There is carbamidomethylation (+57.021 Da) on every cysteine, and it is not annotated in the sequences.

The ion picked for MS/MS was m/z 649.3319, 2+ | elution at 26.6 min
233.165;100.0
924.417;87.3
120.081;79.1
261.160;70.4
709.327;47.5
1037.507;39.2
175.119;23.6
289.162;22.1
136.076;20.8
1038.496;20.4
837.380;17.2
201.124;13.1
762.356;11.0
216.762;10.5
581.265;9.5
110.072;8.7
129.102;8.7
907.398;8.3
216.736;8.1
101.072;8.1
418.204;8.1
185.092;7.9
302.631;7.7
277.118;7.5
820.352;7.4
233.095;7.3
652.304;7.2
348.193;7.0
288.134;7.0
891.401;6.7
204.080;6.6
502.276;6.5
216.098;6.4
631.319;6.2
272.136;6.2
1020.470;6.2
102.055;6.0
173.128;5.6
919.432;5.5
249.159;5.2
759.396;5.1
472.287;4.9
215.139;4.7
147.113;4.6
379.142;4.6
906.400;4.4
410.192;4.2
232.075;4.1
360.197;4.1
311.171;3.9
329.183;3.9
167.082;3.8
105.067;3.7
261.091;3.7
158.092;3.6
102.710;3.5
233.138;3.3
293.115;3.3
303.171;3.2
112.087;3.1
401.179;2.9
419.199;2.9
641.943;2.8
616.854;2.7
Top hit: LFISQGAYENR
ID confidence: very high
Modifications: none
Calculated mass: 1296.6463 Da
Bond coverage: 9 of 10
Protein: Vacuolar proton pump subunit B (EmuJ_001077900, A0A068YLI8)
Residues whose order the peaks leave open: L1-F2
Assigned peaks:
101.072 Q immonium
102.055 E immonium
112.087 R-NH3 immonium
120.081 F immonium
136.076 Y immonium
158.092 y1-NH3+
173.128 internal-IS-CO
175.119 y1+
201.124 internal-IS
216.098 internal-SQ
233.165 a2+
261.160 b2+
272.136 y2-NH3+
289.162 y2+
293.115 internal-YE
311.171 internal-ISQ-H2O
329.183 internal-ISQ
348.193 internal-FIS
401.179 y3-NH3+
410.192 y7-H2O++
418.204 y3+
419.199 y7++
581.265 y4+
652.304 y5+
709.327 y6+
820.352 y7-NH3+
837.380 y7+
906.400 y8-H2O+
907.398 y8-NH3+
924.417 y8+
1020.470 y9-NH3+
1037.507 y9+

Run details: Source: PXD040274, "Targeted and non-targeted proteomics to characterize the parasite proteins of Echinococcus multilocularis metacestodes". The sample was obtained from Echinococcus multilocularis. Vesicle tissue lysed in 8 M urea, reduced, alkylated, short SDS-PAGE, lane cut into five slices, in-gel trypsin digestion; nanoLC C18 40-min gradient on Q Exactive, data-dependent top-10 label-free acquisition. Conditions of this sample: material: metacestode vesicle tissue; method: nanoLC C18, Q Exactive, data-dependent label-free. Protease for the digest: trypsin. Ions fragmented via HCD.